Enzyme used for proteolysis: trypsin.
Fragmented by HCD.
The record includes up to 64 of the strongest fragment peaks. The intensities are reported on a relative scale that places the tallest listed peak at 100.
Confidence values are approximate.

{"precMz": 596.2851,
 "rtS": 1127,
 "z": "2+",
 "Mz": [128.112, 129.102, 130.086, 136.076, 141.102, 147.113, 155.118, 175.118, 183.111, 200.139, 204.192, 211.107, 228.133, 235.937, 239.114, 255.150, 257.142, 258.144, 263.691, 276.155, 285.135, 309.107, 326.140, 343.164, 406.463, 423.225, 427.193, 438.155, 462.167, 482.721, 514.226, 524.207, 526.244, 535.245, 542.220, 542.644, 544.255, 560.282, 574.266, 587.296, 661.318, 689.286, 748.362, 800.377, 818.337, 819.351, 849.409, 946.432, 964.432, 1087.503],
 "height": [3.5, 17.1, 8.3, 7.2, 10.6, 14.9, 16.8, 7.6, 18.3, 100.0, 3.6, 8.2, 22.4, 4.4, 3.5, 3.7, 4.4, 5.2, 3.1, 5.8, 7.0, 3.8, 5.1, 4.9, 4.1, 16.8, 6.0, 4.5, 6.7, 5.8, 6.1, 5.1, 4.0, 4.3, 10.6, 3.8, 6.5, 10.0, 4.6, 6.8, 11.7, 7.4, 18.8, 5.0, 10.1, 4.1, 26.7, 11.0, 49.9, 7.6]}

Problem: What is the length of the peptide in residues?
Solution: 10 residues.

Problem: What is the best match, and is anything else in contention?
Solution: NLDTSTHFEK
P(correct): 0.99
Lower-ranked matches: none in contention

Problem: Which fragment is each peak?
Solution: 200.139: a2, 964.432: y8, 849.409: y7, 228.133: b2, 748.362: y6, 129.102: y1-H2O, 423.225: y3, 147.113: y1, 946.432: y8-H2O, 560.282: y4, 130.086: y1-NH3, 211.107: b2-NH3, 285.135: int HF, 514.226: b9-H2O^2, 427.193: int TSTH, 482.721: y8^2, 276.155: y2, 258.144: y2-H2O, 343.164: b3, 257.142: int HF-CO, 239.114: int TH

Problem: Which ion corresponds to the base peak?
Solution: You are looking at a2 at m/z 200.139, which corresponds to the first 2 residues (NL), charge 1+, minus CO.

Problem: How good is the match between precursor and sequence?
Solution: The deviation from the calculated m/z of 596.2857 is -0.9 ppm.